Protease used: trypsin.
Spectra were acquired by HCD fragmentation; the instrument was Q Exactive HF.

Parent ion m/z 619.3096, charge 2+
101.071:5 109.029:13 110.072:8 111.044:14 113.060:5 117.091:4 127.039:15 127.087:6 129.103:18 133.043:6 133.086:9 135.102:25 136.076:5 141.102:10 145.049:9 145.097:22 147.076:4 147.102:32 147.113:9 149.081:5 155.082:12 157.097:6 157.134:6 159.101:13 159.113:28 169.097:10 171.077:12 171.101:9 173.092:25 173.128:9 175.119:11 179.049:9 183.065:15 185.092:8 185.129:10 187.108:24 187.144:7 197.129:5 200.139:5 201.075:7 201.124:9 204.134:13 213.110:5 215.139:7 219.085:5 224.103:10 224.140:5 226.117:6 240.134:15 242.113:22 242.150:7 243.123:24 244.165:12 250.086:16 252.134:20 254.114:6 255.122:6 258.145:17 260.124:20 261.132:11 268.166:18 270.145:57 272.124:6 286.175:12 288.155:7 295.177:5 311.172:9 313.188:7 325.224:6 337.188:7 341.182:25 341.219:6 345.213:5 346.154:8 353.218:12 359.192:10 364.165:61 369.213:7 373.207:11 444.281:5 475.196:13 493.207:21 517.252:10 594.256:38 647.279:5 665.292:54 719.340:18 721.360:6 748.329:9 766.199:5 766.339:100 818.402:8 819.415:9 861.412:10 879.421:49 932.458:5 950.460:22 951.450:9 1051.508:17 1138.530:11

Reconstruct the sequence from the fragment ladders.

The precursor m/z of 619.3096 at charge 2+ translates to a neutral mass of 1236.605 Da.

y ions read from the C-terminal end; the starting point is water plus a proton (19.018):
y1 147.113: +128.095 = K
y2 204.134: +57.021 = G
y3 364.165: +160.031 = C(+57.02)
y4 493.207: +129.042 = E
y5 594.256: +101.049 = T
y6 665.292: +71.036 = A
y7 766.339: +101.047 = T
y8 879.421: +113.082 = L/I
y9 950.460: +71.039 = A
y10 1051.508: +101.048 = T
y11 1138.530: +87.022 = S
Delta (MH+ - last y): 99.08 = V

b series (read from the N-terminus; start 1.007, a proton):
b2 187.108: +186.101 = a mass that would fit S + V
b3 288.155: +101.047 = T
b4 359.192: +71.037 = A

Record: peptide VSTALTATEC[+57.0215]GK, matched; mass 1236.602 Da, calculated. The masses do not tell L from I, so that choice is not read from the ladders.

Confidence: 0.99
Peaks accounted for:
mz,ion
147.113,y1 +K
204.134,y2 +G
364.165,y3 +C[+57.0215]
493.207,y4 +E
594.256,y5 +T
665.292,y6 +A
766.339,y7 +T
879.421,y8 +L
950.460,y9 +A
1051.508,y10 +T
1138.530,y11 +S
187.108,b2 +VS
288.155,b3 +T
359.192,b4 +A
129.103,y1-H2O
346.154,y3-H2O
475.196,y4-H2O
647.279,y6-H2O
748.329,y7-H2O
861.412,y8-H2O
932.458,y9-H2O
517.252,y10-H2O^2
169.097,b2-H2O
270.145,b3-H2O
341.182,b4-H2O
159.113,a2
145.097,internal TA-CO
155.082,internal TA-H2O
157.134,internal AL-CO
173.092,internal TA
185.129,internal AL
187.144,internal LT-CO
197.129,internal LT-H2O
215.139,internal LT
242.113,internal STA-H2O
260.124,internal STA
268.166,internal TAL-H2O
286.175,internal TAL
373.207,internal STAL
133.043,imm(C(cam))